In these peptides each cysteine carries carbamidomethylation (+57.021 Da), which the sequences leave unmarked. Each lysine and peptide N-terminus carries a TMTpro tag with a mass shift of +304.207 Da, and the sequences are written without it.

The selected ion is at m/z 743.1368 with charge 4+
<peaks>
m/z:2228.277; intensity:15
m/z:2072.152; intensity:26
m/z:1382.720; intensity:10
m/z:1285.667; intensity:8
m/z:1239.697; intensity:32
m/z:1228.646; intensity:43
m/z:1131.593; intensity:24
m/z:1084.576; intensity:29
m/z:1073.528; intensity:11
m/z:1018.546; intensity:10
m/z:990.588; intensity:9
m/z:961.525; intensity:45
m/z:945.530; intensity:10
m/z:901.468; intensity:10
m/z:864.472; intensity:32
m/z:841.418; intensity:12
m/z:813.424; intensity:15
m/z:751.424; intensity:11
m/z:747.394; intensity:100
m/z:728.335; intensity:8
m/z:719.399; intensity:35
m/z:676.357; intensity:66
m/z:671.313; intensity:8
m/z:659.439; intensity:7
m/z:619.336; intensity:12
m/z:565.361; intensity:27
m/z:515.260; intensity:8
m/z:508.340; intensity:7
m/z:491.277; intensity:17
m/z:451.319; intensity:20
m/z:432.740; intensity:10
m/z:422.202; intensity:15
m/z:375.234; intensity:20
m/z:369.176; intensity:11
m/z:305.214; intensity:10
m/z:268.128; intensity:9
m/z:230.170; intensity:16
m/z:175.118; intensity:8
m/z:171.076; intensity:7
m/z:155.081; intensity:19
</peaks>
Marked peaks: 451.319 (y1), 508.340 (y2), 565.361 (y3), 751.424 (y5), 864.472 (y6), 432.740 (y6++), 961.525 (y7), 1018.546 (y8), 1131.593 (y9), 1228.646 (y10), 1285.667 (y11), 1382.720 (y12), 491.277 (b2), 619.336 (b3), 676.357 (b4), 747.394 (b5), 901.468 (b7), 719.399 (a5), 155.081 (internal PG), 171.076 (internal P[Oxidation]G), 268.128 (internal GPP[Oxidation]), 422.202 (internal PGPP[Oxidation]G), 305.214 (intact tag)
Top candidate: GEQGAPGPSGFQGLPGPP[Oxidation]GPP[Oxidation]GEGGK (confidence 0.75)

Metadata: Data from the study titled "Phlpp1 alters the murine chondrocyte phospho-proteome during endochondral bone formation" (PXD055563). Sample origin: Mus musculus. Proteolysis: trypsin. The instrument in this experiment was Orbitrap Fusion Lumos.